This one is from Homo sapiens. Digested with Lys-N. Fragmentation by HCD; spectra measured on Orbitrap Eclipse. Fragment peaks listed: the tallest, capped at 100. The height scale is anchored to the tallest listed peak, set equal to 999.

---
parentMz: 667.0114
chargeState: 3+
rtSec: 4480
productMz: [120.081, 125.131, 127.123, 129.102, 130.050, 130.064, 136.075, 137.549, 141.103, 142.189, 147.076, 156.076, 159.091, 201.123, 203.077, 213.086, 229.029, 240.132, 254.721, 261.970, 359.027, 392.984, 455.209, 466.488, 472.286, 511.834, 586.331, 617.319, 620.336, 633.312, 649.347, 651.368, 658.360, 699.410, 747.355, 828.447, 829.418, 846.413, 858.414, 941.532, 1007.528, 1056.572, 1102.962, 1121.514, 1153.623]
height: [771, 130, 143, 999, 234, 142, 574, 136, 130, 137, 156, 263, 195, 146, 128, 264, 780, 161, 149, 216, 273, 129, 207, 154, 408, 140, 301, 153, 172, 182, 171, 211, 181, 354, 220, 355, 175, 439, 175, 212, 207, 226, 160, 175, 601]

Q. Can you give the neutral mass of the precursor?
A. Using (m/z − 1.00728) × 3, the mass is 1998.012 Da.

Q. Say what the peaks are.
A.
| m/z | ion |
|---|---|
| 472.286 | y4 |
| 586.331 | y5 |
| 699.410 | y6 |
| 828.447 | y7 |
| 941.532 | y8 |
| 1056.572 | y9 |
| 1153.623 | y10 |
| 747.355 | b6 |
| 846.413 | b7 |
| 240.132 | b2-H2O |
| 120.081 | imm. F |

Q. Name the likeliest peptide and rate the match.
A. KENFNNVPDLELNPIRS, 0.99

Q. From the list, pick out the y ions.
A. y4, y5, y6, y7, y8, y9 and y10.

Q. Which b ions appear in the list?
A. b6 and b7.